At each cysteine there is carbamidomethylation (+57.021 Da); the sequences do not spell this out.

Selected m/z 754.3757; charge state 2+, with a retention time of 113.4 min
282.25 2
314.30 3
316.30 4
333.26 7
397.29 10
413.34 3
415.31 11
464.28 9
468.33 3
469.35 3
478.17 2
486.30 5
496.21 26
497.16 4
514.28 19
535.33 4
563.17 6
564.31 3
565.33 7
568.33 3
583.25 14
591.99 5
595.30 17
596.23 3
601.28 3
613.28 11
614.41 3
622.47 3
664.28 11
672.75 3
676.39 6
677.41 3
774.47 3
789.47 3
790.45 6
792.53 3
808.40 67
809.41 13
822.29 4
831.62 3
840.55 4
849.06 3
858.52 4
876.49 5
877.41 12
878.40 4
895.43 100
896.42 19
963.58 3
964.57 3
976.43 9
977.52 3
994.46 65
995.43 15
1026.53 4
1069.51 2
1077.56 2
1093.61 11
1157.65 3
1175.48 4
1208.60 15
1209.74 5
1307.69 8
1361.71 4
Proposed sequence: VTVDVVSGTWMGEK
Probability correct: 99%
Chemical formula: C66H106N16O22S | Protein: Putative pirin-related protein (Bd0309, Q6MQZ2) | Location: 149-162 | Protein's organism: Bdellovibrio bacteriovorus | Measured neutral mass: 1506.737 Da | Order not shown by the fragments: V1-T2, G8-T9, G12-E13
Identified fragments: 282.25: b3-18 | 333.26: y3 | 397.29: b4-18 | 415.31: b4 | 464.28: y4 | 486.30: a5 | 496.21: b5-18 | 497.16: b5-18 M+1 | 514.28: b5 | 595.30: b6-18 | 596.23: b6-18 M+1 | 613.28: b6 | 614.41: b6 M+1 | 790.45: y7-18 | 808.40: y7 | 809.41: y7 M+1 | 840.55: b9-18 | 858.52: b9 | 877.41: y8-18 | 895.43: y8 | 896.42: y8 M+1 | 976.43: y9-18 | 994.46: y9 | 995.43: y9 M+1 | 1026.53: b10-18 | 1093.61: y10 | 1157.65: b11-18 | 1175.48: b11 | 1208.60: y11 | 1209.74: y11 M+1 | 1307.69: y12 | 1361.71: b13

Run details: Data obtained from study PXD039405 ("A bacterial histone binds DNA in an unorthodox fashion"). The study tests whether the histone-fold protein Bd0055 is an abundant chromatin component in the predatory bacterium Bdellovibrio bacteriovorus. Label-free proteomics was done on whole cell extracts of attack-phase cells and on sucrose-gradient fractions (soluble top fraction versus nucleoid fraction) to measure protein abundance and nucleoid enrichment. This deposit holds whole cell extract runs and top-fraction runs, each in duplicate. Sample details: organism: Bdellovibrio bacteriovorus; material: cells; extract: sucrose gradient top fraction (soluble cytosolic proteins); method: LTQ Orbitrap Velos, CID, 120 min stepped gradient. Peptides were generated by digestion with trypsin. Dissociation method: CID. The fragment scans are low resolution (about ±0.5 m/z).